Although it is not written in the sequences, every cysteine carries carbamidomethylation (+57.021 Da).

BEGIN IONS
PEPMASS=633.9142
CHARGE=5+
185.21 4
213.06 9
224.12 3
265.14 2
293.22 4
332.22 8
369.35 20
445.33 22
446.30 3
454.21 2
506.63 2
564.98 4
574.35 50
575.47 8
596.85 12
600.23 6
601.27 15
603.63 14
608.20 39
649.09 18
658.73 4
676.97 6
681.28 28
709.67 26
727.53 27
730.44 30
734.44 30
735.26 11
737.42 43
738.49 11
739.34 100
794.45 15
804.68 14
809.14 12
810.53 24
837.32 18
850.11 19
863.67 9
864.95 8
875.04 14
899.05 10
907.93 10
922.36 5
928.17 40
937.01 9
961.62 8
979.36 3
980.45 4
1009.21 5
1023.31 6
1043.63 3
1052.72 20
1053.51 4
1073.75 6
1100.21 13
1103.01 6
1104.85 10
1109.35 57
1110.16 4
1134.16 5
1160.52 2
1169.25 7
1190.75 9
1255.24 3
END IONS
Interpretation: IVATSFDEIFDGKDHKFDYSLYELANK (very strong, 99%)
Formula: C146H213N33O46
Calculated mass: 3164.5342 Da
Error: +0.1 ppm
Matched intensity: 40%
Backbone bonds with an ion: 10 of 26
Species: Staphylococcus aureus
Residues the ladder does not order: I1-V2, A3-T4, E8-F17, D18-L21, A25-K27
Annotation: a2 at 185.21; b2 at 213.06; y3 at 332.22; y6++ at 369.35; y4 at 445.33; y4 isotope at 446.30; b5-H2O at 454.21; y5 at 574.35; y5 isotope at 575.47; b6-H2O at 601.27; y10++ at 608.20; b7 at 734.44; b7 isotope at 735.26; y6 at 737.42; y6 isotope at 738.49; b21+++ at 810.53; y21+++ at 850.11; y22+++ at 899.05; b23+++ at 907.93; y23+++ at 928.17

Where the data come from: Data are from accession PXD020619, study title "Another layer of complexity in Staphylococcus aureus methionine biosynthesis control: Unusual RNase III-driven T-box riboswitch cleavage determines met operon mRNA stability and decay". This one is from Staphylococcus aureus subsp. aureus str. Newman. Sample conditions: strain: Newman; material: cells; medium: chemically defined medium without methionine; treatment: methionine addition after methionine deprivation; dose: 10 mM methionine. The peptides come from proteins digested with trypsin. Fragment m/z values are accurate only to about 0.5.